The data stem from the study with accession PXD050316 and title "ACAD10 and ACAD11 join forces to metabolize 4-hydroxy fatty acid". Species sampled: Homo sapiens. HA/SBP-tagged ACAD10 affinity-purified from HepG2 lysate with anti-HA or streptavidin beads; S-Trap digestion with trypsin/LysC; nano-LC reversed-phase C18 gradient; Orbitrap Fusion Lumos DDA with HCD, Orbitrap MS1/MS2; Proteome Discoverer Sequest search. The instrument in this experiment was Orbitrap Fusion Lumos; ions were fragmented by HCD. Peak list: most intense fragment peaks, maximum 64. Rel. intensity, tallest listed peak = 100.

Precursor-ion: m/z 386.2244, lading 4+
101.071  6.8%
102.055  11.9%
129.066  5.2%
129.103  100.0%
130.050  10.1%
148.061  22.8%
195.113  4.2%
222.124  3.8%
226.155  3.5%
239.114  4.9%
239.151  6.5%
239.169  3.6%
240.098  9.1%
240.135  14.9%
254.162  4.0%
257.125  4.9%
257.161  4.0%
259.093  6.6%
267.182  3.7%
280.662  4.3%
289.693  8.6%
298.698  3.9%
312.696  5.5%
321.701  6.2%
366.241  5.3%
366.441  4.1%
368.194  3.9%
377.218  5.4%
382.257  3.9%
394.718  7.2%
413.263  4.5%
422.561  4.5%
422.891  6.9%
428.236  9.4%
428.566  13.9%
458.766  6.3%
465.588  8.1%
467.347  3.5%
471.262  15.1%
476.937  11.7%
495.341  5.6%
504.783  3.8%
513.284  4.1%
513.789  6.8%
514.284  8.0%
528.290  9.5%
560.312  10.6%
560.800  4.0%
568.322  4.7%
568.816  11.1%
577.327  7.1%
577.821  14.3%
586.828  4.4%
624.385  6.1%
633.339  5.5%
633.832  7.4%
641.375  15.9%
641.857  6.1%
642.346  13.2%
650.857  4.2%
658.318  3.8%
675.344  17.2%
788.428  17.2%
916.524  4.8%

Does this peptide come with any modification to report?
The answer is no.

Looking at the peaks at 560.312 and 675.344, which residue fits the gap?
The gap is 115.032, which matches aspartate (D), residue mass 115.027.

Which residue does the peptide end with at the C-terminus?
The residue is glutamate (E).

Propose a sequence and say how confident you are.
LKQQQKLDRQKE
Match confidence: confident, 99%

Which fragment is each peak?
imm(Q)	101.071
imm(E)	102.055
y(1)-H2O	130.050
y(1)	148.061
y(4)^2	280.662
y(6)^2	394.718
internal RQK	413.263
y(7)^2	458.766
y(11)^3	476.937
y(8)-H2O^2	513.789
y(8)-NH3^2	514.284
internal DRQK	528.290
y(4)	560.312
y(9)-H2O^2	577.821
y(9)^2	586.828
y(10)-NH3^2	642.346
y(10)^2	650.857
y(5)-NH3	658.318
y(5)	675.344
y(6)	788.428
y(7)	916.524

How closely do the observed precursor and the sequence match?
Error 0.0 ppm vs. calculated m/z 386.2244.

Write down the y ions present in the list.
y1, y4, y5, y6, y7, y9, y10 and y11.

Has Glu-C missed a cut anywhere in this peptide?
None.